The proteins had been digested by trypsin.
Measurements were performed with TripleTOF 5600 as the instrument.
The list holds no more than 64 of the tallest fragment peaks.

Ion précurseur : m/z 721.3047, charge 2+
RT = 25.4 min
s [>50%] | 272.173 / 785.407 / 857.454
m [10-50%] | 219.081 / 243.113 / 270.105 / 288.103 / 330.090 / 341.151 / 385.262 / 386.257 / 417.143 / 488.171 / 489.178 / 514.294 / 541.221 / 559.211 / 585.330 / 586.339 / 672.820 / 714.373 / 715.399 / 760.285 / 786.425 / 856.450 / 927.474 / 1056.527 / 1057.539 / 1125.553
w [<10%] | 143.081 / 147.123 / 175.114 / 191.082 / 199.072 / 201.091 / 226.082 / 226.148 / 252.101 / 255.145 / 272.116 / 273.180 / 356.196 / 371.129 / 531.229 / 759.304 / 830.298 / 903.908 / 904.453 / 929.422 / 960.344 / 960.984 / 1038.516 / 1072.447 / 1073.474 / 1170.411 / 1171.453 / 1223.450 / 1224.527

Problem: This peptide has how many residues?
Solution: 13 residues.

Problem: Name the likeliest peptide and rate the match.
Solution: SMS(ph)EAAAEAELPR
Estimated probability: 95%
Competing matches: none

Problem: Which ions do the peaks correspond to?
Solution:
  272.173 y2
  385.262 y3
  514.294 y4
  585.330 y5
  714.373 y6
  785.407 y7
  856.450 y8
  927.474 y9
  1056.527 y10
  219.081 b2
  1170.411 b11
  255.145 y2-NH3
  1038.516 y10-H2O
  1125.553 y11-H3PO4
  288.103 b3-H3PO4
  417.143 b4-H3PO4
  488.171 b5-H3PO4
  559.211 b6-H3PO4
  759.304 b8-H3PO4
  1072.447 b11-H3PO4
  191.082 a2
  143.081 int AA

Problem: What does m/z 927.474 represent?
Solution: Peak m/z 927.474 -> y9: the last 9 residues (AAAEAELPR), charge 1+.

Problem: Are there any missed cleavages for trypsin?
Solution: None were missed.